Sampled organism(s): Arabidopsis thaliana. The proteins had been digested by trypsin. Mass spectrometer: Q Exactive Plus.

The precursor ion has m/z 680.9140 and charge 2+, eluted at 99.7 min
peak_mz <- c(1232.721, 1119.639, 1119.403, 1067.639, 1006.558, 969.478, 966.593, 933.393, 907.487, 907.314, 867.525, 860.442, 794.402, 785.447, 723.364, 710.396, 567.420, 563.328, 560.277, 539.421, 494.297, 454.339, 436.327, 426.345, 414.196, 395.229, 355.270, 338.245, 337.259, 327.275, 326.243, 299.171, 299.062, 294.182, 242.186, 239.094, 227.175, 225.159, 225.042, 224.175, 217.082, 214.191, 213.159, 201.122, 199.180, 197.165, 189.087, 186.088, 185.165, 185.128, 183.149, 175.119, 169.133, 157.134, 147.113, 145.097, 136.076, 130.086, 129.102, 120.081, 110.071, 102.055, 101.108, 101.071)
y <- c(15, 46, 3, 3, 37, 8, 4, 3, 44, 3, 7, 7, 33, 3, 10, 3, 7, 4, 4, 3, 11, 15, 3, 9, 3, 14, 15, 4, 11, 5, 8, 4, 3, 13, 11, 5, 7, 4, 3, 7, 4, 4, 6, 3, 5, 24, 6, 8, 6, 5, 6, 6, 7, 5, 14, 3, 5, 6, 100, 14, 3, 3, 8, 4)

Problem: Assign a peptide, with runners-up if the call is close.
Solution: KLLVIANDVTFK - very strong

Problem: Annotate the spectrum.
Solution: 101.108 -> a_1, 120.081 -> immonium F, 129.102 -> y_1-18, 130.086 -> y_1-17, 147.113 -> y_1, 157.134 -> int. IA-28, 185.128 -> int. IA, 185.165 -> int. LV-28, 186.088 -> int. AN, 199.180 -> int. LL-28, 201.122 -> int. VT, 213.159 -> int. LV, 214.191 -> a_2, 224.175 -> b_2-18, 225.159 -> b_2-17, 227.175 -> int. LL, 242.186 -> b_2, 294.182 -> y_2, 299.171 -> int. IAN, 326.243 -> int. LLV, 327.275 -> a_3, 337.259 -> b_3-18, 338.245 -> b_3-17, 355.270 -> b_3, 395.229 -> y_3, 414.196 -> int. IAND, 426.345 -> a_4, 436.327 -> b_4-18, 454.339 -> b_4, 494.297 -> y_4, 567.420 -> b_5, 723.364 -> y_6, 794.402 -> y_7, 867.525 -> b_8, 907.487 -> y_8, 966.593 -> b_9, 1006.558 -> y_9, 1067.639 -> b_10, 1119.639 -> y_10, 1232.721 -> y_11

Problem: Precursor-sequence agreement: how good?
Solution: The calculated m/z equals 680.9136; accordingly, the error equals +0.6 ppm.

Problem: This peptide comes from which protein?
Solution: Acetyl-CoA carboxylase 1 (ACC1, Q38970), residues 1594 to 1605; number of other genes with the same peptide: 3.

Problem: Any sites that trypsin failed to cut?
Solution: 1 missed: after K1.